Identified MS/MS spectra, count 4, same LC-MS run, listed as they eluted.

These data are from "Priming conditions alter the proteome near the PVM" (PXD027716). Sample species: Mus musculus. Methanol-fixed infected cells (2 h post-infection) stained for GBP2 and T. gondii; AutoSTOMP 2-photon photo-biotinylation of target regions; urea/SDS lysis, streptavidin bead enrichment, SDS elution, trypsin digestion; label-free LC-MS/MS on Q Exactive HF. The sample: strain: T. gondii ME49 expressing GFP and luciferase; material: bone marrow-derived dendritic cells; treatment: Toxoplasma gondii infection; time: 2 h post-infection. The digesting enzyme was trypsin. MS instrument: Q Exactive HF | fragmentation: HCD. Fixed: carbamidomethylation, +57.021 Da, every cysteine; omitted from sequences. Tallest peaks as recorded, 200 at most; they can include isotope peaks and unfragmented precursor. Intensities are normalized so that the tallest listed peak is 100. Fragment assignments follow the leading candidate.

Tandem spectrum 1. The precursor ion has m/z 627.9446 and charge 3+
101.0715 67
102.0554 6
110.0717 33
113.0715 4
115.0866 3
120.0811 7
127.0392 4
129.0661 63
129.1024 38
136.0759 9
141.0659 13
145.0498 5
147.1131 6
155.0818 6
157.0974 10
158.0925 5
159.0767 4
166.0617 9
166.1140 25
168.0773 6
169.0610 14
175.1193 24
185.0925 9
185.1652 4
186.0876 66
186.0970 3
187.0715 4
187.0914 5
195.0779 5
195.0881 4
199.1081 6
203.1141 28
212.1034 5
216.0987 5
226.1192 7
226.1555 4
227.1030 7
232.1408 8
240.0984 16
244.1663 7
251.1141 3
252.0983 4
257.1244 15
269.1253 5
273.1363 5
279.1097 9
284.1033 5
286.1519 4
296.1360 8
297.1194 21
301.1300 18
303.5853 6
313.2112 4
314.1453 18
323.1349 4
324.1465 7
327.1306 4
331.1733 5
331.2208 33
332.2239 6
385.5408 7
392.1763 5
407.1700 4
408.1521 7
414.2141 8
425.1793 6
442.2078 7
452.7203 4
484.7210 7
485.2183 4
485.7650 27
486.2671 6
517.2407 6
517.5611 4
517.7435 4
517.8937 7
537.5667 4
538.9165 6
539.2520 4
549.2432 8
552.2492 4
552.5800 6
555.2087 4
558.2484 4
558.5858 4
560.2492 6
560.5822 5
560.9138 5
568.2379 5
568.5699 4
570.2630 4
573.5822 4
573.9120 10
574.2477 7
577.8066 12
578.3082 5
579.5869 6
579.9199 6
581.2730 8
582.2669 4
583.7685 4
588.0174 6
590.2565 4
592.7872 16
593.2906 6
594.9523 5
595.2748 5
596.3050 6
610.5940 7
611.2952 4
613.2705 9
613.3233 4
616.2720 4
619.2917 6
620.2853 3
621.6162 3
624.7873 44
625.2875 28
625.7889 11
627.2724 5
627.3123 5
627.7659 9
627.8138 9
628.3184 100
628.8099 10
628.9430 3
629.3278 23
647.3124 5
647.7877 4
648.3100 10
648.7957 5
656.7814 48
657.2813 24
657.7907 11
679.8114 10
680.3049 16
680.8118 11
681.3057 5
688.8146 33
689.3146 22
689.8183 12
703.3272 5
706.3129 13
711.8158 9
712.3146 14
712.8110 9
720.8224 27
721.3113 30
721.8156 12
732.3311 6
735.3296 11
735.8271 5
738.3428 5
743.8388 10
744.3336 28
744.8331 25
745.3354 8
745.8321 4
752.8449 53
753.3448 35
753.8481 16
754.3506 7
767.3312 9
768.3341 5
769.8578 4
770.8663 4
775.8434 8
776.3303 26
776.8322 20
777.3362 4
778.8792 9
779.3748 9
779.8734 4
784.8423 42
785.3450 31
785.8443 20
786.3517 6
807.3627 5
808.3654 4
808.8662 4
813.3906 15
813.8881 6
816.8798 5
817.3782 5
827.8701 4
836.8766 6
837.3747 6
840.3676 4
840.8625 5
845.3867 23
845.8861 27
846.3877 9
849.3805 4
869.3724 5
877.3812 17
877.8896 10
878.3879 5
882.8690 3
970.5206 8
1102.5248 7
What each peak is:
mz,ion
175.1193,y1 +R
331.2208,y2 +R
166.1140,y2(2+)
484.7210,y7(2+)
549.2432,y8(2+) +E
613.2705,y9(2+) +Q
656.7814,y10(2+) +S
720.8224,y11(2+) +Q
784.8423,y12(2+) +Q
877.3812,y14(2+) +GQ
129.0661,b2 +GA
186.0876,b3 +G
314.1453,b4 +Q
442.2078,b5 +Q
570.2630,b6 +Q
313.2112,y2-18
452.7203,y7-64(2+)
517.2407,y8-64(2+)
581.2730,y9-64(2+)
624.7873,y10-64(2+)
647.7877,y10-18(2+)
688.8146,y11-64(2+)
711.8158,y11-18(2+)
712.3146,y11-17(2+)
752.8449,y12-64(2+)
775.8434,y12-18(2+)
776.3303,y12-17(2+)
840.3676,y13-17(2+)
845.3867,y14-64(2+)
168.0773,b3-18
296.1360,b4-18
297.1194,b4-17
425.1793,b5-17
552.2492,b6-18
767.3312,b8-18
101.0715,a2
158.0925,a3
286.1519,a4
257.1244,AGQ internal
102.0554,imm(E)
187.0914,b3 M+1
332.2239,y2 M+1
485.2183,y7(2+) M+1
517.7435,y8-64(2+) M+1
625.2875,y10-64(2+) M+1
625.7889,y10-64(2+) M+2
657.2813,y10(2+) M+1
689.3146,y11-64(2+) M+1
689.8183,y11-64(2+) M+2
712.8110,y11-17(2+) M+1
753.3448,y12-64(2+) M+1
753.8481,y12-64(2+) M+2
754.3506,y12-64(2+) M+3
768.3341,b8-18 M+1
776.8322,y12-17(2+) M+1
777.3362,y12-17(2+) M+2
785.3450,y12(2+) M+1
785.8443,y12(2+) M+2
786.3517,y12(2+) M+3
840.8625,y13-17(2+) M+1
845.8861,y14-64(2+) M+1
846.3877,y14-64(2+) M+2
877.8896,y14(2+) M+1
878.3879,y14(2+) M+2
Peptide call: GAGQQQSQEM[Oxidation]M[Oxidation]EVDRR
Confidence: confident
Calculated monoisotopic mass: 1880.8105 Da | Precursor mass error: +0.8 ppm | Explained intensity: 49% | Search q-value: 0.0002 | Source protein: Protein phosphatase 1 regulatory subunit 7 (Ppp1r7, Q3UM45) | Protein positions: 6-21 | Species: Mus musculus | Order taken from the database: G1-A2, M10-D14

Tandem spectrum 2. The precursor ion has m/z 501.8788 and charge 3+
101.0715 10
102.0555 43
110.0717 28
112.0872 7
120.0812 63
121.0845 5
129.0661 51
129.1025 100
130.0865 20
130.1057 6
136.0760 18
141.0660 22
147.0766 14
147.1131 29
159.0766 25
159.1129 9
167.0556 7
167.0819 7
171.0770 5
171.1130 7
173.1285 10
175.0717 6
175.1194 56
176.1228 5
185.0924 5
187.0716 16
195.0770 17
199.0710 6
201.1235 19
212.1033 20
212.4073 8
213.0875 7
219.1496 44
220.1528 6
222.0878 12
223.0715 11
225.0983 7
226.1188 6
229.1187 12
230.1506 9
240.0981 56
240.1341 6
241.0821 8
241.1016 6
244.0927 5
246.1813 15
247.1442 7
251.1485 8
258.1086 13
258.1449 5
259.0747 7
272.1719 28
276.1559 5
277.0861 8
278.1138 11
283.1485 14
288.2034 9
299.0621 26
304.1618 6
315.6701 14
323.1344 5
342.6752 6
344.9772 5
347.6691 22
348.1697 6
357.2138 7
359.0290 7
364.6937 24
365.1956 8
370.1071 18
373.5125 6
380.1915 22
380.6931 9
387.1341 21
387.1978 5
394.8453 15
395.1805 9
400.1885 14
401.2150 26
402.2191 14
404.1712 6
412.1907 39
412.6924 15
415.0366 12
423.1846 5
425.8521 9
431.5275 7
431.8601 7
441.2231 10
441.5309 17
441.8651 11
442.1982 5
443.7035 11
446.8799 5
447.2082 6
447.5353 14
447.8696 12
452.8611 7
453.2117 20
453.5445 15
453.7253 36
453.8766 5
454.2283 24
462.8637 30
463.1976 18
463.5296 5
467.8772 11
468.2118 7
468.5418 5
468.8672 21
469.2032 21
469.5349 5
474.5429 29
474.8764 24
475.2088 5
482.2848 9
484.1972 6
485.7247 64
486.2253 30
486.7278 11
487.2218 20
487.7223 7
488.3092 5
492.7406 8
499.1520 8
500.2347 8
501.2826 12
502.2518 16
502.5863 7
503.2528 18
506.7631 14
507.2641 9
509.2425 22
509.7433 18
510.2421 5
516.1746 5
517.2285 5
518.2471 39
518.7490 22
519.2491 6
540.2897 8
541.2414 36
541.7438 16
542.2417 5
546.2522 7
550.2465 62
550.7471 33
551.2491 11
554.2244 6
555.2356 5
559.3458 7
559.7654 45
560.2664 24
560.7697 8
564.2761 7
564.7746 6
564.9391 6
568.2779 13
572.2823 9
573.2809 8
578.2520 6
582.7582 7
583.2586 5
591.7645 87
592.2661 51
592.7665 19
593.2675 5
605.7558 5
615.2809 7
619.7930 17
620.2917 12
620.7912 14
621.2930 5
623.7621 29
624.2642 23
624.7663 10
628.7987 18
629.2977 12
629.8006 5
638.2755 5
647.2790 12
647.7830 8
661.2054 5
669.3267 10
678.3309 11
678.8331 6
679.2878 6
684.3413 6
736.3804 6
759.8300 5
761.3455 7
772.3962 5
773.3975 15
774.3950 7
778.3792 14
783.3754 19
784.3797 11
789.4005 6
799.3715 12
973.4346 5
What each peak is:
mz,ion
175.1194,y1 +R
283.1485,y4(2+) +SM[Oxidation]R
347.6691,y5(2+) +E
412.1907,y6(2+) +E
485.7247,y7(2+) +F
550.2465,y8(2+) +E
623.7621,y9(2+) +M[Oxidation]
258.1086,b2 +EQ
251.1485,y4-64(2+)
315.6701,y5-64(2+)
380.1915,y6-64(2+)
453.7253,y7-64(2+)
518.2471,y8-64(2+)
541.2414,y8-18(2+)
591.7645,y9-64(2+)
240.0981,b2-18
241.0821,b2-17
387.1341,b3-18
516.1746,b4-18
102.0555,a1
101.0715,imm(Q)
112.0872,imm(R-17)
120.0812,imm(F)
121.0845,imm(F) M+1
176.1228,y1 M+1
241.1016,b2-18 M+1
348.1697,y5(2+) M+1
380.6931,y6-64(2+) M+1
412.6924,y6(2+) M+1
454.2283,y7-64(2+) M+1
486.2253,y7(2+) M+1
486.7278,y7(2+) M+2
518.7490,y8-64(2+) M+1
519.2491,y8-64(2+) M+2
541.7438,y8-18(2+) M+1
542.2417,y8-18(2+) M+2
550.7471,y8(2+) M+1
551.2491,y8(2+) M+2
624.2642,y9(2+) M+1
624.7663,y9(2+) M+2
Peptide call: EQM[Oxidation]EFEESM[Oxidation]RR
Confidence: confident
Calculated monoisotopic mass: 1502.6130 Da | Precursor mass error: +1.1 ppm | Explained intensity: 34% | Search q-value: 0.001 | Source protein: Dedicator of cytokinesis protein 2 (Dock2, Q8C3J5) | Protein positions: 762-772 | Species: Mus musculus | Order taken from the database: E1-Q2, S8-R10
Looks chimeric with: FVEDTKNEVHER, charge 3, m/z 501.58; its peaks: b2 247.1442, y2 304.1618, y3 441.2231, y4 540.2897, b5 592.2661, y6 783.3754

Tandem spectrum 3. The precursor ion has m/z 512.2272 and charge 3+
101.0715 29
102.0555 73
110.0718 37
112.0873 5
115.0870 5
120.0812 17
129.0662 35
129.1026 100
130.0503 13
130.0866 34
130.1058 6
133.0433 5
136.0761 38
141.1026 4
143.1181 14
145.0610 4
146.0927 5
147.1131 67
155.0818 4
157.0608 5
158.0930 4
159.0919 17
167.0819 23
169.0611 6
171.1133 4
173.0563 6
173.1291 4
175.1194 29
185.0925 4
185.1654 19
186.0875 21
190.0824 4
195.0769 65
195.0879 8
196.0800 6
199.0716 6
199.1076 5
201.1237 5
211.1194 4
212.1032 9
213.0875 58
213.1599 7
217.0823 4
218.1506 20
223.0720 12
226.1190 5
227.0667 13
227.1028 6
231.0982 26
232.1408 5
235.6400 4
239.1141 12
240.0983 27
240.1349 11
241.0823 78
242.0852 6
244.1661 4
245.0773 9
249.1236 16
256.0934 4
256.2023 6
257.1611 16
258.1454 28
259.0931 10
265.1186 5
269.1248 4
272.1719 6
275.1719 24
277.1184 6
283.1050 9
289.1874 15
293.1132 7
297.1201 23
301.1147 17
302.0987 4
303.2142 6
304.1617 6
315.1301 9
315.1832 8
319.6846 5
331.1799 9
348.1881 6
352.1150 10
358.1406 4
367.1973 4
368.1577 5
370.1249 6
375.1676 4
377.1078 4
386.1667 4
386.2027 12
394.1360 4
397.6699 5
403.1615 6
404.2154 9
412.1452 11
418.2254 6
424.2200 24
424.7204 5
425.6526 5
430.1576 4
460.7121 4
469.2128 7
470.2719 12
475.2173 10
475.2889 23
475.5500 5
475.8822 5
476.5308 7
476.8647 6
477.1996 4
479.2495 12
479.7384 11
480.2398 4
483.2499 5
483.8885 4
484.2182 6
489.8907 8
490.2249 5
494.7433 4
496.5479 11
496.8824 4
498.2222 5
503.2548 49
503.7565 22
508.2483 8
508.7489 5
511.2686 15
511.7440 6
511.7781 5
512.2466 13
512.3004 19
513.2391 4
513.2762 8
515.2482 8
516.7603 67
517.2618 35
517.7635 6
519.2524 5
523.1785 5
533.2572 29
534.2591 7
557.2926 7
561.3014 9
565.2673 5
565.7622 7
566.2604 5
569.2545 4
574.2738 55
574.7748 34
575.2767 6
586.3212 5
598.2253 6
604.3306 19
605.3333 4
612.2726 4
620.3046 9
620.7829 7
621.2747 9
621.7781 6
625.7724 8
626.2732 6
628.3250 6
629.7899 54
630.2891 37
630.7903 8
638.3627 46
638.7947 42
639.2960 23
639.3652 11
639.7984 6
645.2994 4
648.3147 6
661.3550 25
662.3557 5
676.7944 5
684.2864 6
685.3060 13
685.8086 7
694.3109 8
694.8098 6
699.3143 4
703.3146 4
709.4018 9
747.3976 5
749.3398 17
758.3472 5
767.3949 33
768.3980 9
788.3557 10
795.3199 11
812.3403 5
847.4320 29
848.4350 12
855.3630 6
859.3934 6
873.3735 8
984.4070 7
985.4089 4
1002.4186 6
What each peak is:
mz,ion
147.1131,y1 +K
275.1719,y2 +Q
404.2154,y3 +E
533.2572,y4 +E
661.3550,y5 +K
331.1799,y5(2+)
847.4320,y6 +W
424.2200,y6(2+)
516.7603,y8(2+) +GQ
574.2738,y9(2+) +D
638.7947,y10(2+) +E
703.3146,y11(2+) +E
469.2128,y11(3+)
259.0931,b2 +EE
1002.4186,b8
129.1026,y1-18
130.0866,y1-17
257.1611,y2-18
258.1454,y2-17
386.2027,y3-18
515.2482,y4-18
479.7384,y7-17(2+)
508.2483,y8-17(2+)
565.2673,y9-18(2+)
565.7622,y9-17(2+)
629.7899,y10-18(2+)
694.3109,y11-18(2+)
241.0823,b2-18
370.1249,b3-18
984.4070,b8-18
102.0555,a1
231.0982,a2
301.1147,DGQ internal
302.0987,EDG internal
430.1576,EDGQ internal
101.0715,imm(Q)
159.0919,imm(W)
130.1058,y1-18 M+1
242.0852,b2-18 M+1
424.7204,y6(2+) M+1
480.2398,y7-17(2+) M+1
508.7489,y8-17(2+) M+1
517.2618,y8(2+) M+1
517.7635,y8(2+) M+2
534.2591,y4 M+1
566.2604,y9-17(2+) M+1
574.7748,y9(2+) M+1
575.2767,y9(2+) M+2
630.2891,y10-18(2+) M+1
630.7903,y10-18(2+) M+2
639.2960,y10(2+) M+1
639.7984,y10(2+) M+2
662.3557,y5 M+1
694.8098,y11-18(2+) M+1
848.4350,y6 M+1
985.4089,b8-18 M+1
Peptide call: EEEDGQWKEEQK
Confidence: confident
Calculated monoisotopic mass: 1533.6583 Da | Precursor mass error: +0.9 ppm | Explained intensity: 45% | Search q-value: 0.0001 | Source protein: Protein SEC13 homolog (Sec13, Q9D1M0) | Protein positions: 196-207 | Species: Mus musculus | Order taken from the database: G5-Q6
Looks chimeric with: EGQAPAPPTR, charge 2, m/z 512.26; its peaks: y1 175.1194, b3 315.1301, b4 386.1667, y4 470.2719, y6 638.3627, y7 709.4018

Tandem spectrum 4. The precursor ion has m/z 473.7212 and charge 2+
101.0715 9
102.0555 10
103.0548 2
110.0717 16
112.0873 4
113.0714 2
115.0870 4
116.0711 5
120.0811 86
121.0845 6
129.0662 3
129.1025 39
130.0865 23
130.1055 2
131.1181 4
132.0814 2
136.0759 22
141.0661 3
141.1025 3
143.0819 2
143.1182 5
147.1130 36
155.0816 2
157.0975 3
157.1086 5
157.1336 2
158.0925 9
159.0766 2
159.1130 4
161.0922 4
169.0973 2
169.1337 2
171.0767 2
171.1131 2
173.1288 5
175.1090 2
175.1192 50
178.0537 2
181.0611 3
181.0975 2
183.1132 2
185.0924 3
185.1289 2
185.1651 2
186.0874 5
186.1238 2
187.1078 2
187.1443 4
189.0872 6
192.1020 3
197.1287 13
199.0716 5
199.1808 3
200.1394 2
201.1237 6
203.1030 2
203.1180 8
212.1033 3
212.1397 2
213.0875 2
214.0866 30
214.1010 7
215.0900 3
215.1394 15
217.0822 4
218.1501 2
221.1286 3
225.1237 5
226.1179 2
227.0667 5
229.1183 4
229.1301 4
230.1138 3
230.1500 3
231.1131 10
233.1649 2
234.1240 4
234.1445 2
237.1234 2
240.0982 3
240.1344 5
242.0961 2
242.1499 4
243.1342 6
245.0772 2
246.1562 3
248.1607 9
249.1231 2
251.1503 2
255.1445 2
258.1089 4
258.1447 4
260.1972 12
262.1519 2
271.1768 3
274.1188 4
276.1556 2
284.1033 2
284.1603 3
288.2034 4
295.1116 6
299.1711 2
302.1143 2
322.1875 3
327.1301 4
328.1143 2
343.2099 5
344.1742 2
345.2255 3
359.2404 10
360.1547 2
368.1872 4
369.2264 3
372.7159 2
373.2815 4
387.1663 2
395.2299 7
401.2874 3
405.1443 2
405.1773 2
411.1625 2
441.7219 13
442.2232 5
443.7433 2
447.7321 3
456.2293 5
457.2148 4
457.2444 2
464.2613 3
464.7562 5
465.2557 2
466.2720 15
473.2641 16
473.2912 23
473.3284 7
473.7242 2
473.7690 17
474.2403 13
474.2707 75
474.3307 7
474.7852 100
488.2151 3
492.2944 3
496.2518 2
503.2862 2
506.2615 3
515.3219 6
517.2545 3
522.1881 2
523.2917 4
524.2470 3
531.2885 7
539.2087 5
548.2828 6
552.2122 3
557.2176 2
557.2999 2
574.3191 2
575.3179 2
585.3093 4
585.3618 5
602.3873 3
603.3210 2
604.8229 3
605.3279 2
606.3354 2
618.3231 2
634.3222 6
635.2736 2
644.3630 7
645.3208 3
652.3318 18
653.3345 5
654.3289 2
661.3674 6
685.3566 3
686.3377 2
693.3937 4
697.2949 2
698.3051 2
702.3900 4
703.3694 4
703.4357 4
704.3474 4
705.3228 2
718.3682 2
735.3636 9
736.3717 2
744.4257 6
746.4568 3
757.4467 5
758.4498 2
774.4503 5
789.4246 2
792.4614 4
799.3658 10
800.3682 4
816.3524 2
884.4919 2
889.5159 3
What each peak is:
mz,ion
147.1130,y1 +K
248.1607,y2 +T
395.2299,y3 +F
523.2917,y4 +Q
652.3318,y5 +E
799.3658,y6 +M[Oxidation]
295.1116,b2 +FM[Oxidation]
552.2122,b4 +EQ
129.1025,y1-18
130.0865,y1-17
230.1500,y2-18
506.2615,y4-17
634.3222,y5-18
735.3636,y6-64
231.1131,b2-64
360.1547,b3-64
488.2151,b4-64
441.7219,precursor-64(2+)
473.7242,precursor(2+)
387.1663,EQF-18 internal
405.1443,M[Oxidation]EQ internal
405.1773,EQF internal
101.0715,imm(Q)
102.0555,imm(E)
120.0811,imm(F)
121.0845,imm(F) M+1
130.1055,y1-18 M+1
442.2232,precursor-64(2+) M+1
653.3345,y5 M+1
736.3717,y6-64 M+1
800.3682,y6 M+1
Peptide call: FM[Oxidation]EQFTK
Confidence: confident
Calculated monoisotopic mass: 945.4266 Da | Precursor mass error: +1.3 ppm | Explained intensity: 27% | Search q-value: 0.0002 | Source protein: Huntingtin-interacting protein 1 (Hip1, Q8VD75) | Protein positions: 262-268 | Species: Mus musculus | Order taken from the database: none